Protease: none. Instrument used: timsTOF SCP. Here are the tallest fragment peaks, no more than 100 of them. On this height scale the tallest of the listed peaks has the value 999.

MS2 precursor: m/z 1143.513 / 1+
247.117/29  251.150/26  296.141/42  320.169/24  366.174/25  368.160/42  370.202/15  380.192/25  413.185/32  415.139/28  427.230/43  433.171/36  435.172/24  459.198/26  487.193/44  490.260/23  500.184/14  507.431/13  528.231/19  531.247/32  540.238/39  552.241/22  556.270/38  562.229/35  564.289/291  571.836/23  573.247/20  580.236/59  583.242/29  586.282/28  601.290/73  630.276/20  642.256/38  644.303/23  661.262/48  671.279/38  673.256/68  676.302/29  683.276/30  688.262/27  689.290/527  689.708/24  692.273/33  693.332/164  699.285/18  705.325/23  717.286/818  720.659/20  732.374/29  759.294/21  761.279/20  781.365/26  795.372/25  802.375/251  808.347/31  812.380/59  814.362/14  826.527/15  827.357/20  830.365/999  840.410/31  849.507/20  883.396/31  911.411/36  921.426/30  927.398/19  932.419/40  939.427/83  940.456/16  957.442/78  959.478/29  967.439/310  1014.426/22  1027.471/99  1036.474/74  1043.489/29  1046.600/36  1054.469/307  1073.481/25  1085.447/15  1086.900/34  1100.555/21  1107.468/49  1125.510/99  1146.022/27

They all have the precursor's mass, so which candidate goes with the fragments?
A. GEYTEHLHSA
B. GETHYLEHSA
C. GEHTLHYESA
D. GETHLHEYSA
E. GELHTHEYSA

It's A: GEYTEHLHSA. Count of matched b and y ions: 8 for A, 5 for B, 3 for C, 3 for D and 3 for E.

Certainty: high, 99%
Peaks accounted for:
m/z 427.23: y4
m/z 564.29: y5
m/z 693.33: y6
m/z 957.44: y8
m/z 717.29: b6
m/z 830.37: b7
m/z 967.44: b8
m/z 1054.47: b9
m/z 296.14: y3-H2O
m/z 939.43: y8-H2O
m/z 689.29: a6
m/z 802.38: a7
m/z 1125.51: parent-H2O
m/z 251.15: int(HL)
m/z 368.16: int(TEH)
m/z 380.19: int(EHL)